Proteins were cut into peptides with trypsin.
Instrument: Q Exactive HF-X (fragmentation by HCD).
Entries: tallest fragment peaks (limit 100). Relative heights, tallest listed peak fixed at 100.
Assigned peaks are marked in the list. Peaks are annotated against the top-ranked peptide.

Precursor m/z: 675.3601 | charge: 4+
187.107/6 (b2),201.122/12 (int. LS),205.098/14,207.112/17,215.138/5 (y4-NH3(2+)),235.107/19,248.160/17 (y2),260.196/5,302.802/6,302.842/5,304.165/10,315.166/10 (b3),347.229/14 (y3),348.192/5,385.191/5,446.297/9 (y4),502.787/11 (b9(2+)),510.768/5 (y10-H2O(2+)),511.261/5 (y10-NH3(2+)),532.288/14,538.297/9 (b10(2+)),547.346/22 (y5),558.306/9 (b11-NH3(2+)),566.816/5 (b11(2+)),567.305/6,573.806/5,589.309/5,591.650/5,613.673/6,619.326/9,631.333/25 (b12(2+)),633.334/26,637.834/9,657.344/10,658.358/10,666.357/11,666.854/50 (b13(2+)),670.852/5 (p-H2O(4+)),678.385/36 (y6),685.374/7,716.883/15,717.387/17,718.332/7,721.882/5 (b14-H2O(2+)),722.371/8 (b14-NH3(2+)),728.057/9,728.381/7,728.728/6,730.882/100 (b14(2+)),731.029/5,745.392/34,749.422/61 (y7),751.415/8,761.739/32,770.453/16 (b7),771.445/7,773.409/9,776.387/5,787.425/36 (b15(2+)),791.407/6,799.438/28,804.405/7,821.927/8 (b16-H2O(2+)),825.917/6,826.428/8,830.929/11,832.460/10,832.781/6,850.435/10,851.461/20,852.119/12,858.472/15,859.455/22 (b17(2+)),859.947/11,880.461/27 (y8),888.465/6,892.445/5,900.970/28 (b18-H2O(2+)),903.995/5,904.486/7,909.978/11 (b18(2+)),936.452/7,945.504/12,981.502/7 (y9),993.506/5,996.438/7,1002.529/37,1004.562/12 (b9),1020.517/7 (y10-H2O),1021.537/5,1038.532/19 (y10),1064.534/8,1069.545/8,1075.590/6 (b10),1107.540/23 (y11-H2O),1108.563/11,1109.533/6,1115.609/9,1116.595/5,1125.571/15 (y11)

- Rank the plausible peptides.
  {"SVQVSRLPHAGEAQLSGTMAMTVVTK": "strong, 90%"}
Probably mixed in: SFLGSISQQNIR (2+, m/z 675.36): b2 235.11, b3 348.19, y5 658.36, y6 745.39, y8 945.50, y9 1002.53, y10 1115.61